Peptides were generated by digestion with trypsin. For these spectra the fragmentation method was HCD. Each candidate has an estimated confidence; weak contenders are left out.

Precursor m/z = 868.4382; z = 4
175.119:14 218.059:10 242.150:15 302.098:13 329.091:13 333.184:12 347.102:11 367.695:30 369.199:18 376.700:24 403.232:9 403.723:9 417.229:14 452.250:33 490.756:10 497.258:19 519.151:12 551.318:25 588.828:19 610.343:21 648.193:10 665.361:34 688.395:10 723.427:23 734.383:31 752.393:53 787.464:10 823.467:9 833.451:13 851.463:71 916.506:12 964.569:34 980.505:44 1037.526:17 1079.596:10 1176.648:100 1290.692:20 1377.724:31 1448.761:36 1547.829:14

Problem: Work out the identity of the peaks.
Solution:
  175.119 y1
  369.199 y3
  497.258 y4
  610.343 y5
  723.427 y6
  964.569 y8
  1079.596 y9
  1176.648 y10
  588.828 y10²⁺
  1290.692 y11
  1377.724 y12
  1448.761 y13
  1547.829 y14
  452.250 b1
  551.318 b2
  665.361 b3
  752.393 b4
  851.463 b5
  980.505 b6
  1037.526 b7
  688.395 b4-CH4SO
  734.383 b4-H2O
  787.464 b5-CH4SO
  833.451 b5-H2O
  916.506 b6-CH4SO
  823.467 a5
  218.059 internal GC[+57.0215]
  242.150 internal LQ
  302.098 internal ADD
  329.091 internal EGC[+57.0215]-H2O
  347.102 internal EGC[+57.0215]

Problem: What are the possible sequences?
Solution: [+304.2071]-M[+15.9949]VNSVEGC[+57.0215]ADDALAGLVASNPDLQLLQGHR (99%)

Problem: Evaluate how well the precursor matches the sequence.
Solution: A theoretical m/z of 868.4386 puts the error at -0.5 ppm.

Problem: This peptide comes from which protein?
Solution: Triokinase/FMN cyclase (Tkfc, Q8VC30, Mus musculus), residues 6 to 35.

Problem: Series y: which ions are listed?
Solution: y1, y3, y4, y5, y6, y8, y9, y10, y11, y12, y13 and y14.